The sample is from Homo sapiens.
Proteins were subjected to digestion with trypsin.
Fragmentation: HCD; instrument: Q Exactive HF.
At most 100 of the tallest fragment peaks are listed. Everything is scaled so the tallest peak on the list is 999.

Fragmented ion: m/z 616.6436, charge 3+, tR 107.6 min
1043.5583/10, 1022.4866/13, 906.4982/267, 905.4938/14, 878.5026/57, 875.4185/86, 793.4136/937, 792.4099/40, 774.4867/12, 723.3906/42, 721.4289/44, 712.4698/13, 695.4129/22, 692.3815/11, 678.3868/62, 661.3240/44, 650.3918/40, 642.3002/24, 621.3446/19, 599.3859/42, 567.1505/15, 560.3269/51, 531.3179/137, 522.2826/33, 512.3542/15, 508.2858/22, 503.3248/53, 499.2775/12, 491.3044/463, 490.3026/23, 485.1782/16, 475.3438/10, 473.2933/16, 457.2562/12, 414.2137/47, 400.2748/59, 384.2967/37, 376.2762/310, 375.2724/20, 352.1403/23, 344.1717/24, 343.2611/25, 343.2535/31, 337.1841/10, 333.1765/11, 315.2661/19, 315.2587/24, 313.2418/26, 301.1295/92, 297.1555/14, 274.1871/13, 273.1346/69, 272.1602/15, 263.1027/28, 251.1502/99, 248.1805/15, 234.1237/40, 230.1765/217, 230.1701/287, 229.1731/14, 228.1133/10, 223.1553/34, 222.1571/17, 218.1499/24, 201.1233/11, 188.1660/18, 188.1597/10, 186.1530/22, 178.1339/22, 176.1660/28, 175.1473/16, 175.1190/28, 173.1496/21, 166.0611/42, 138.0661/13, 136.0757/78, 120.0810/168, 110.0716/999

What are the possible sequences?
(tmt)-LGMFDLHYC(triox)DK(tmt)
Reliability: 0.90

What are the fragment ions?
[(110.07, "H immonium"), (120.08, "F immonium"), (136.08, "Y immonium"), (223.16, "int. LH-CO"), (230.17, "cleaved tag"), (251.15, "int. LH"), (263.10, "int. FD"), (273.13, "int. HY-CO"), (301.13, "int. HY"), (315.26, "a1"), (343.25, "b1"), (376.28, "y1"), (400.27, "b2"), (414.21, "int. LHY"), (473.29, "y2-H2O"), (491.30, "y2"), (503.32, "a3"), (522.28, "b7++"), (531.32, "b3"), (567.15, "int. HYC(triox)D"), (642.30, "y3"), (650.39, "a4"), (678.39, "b4"), (793.41, "b5"), (878.50, "a6"), (906.50, "b6"), (1043.56, "b7")]